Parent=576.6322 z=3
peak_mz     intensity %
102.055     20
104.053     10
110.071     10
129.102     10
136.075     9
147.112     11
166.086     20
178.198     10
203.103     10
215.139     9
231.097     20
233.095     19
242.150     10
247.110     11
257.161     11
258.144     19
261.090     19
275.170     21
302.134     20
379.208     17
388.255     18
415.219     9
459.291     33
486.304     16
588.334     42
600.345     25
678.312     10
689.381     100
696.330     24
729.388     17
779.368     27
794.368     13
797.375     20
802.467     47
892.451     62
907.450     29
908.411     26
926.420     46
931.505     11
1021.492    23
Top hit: LQHSTETELTEALQK (prob. 99%)
Mods: none
Chemical formula: C73H122N20O28
Monoisotopic mass: 1726.8737 Da
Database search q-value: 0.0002
Residues whose order the peaks leave open: L1-Q2, S4-E6
Peaks accounted for: 102.055 [Imm-E], 110.071 [Imm-H], 129.102 [y1-H2O], 147.112 [y1], 203.103 [int TE-CO], 215.139 [int LT], 231.097 [int TE], 242.150 [b2], 257.161 [y2-H2O], 258.144 [y2-NH3], 275.170 [y2], 302.134 [int TEA], 379.208 [b3], 388.255 [y3], 415.219 [int LTEA], 459.291 [y4], 588.334 [y5], 678.312 [b6-H2O], 689.381 [y6], 696.330 [b6], 779.368 [b7-H2O], 797.375 [b7], 802.467 [y7], 908.411 [b8-H2O], 926.420 [b8], 931.505 [y8], 1021.492 [b9-H2O]

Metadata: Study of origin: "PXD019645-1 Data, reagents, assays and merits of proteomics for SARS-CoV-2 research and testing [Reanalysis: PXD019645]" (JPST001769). The proteins underwent trypsin digestion. Instrument: Orbitrap Fusion Lumos.